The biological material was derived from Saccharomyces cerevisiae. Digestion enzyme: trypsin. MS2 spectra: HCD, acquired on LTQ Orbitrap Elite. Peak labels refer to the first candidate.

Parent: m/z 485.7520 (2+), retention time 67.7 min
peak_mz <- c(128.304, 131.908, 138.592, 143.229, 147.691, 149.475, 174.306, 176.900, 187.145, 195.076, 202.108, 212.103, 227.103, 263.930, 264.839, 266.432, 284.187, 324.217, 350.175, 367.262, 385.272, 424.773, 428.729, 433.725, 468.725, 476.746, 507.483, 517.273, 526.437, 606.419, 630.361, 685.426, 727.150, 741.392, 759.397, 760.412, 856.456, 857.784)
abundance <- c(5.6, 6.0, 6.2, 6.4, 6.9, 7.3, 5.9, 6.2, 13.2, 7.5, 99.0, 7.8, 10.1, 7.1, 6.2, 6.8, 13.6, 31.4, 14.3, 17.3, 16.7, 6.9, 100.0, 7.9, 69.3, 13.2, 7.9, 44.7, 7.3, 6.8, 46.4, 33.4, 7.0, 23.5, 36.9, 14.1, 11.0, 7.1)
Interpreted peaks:
- y4, 517.273
- y5, 630.361
- y6, 759.397
- y7, 856.456
- y7++, 428.729
- b2, 212.103
- y6-H2O, 741.392
- b2-NH3, 195.076
- p-H2O++, 476.746
Proposed peptides:
* NPEIDNLR (99%)
Mods: none | Elemental formula: C40H67N13O15 | Intensity explained: 39% | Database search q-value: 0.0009 | Protein's organism: Saccharomyces cerevisiae | Precursor neutral mass: 969.489 Da | Order not shown by the fragments: D5-R8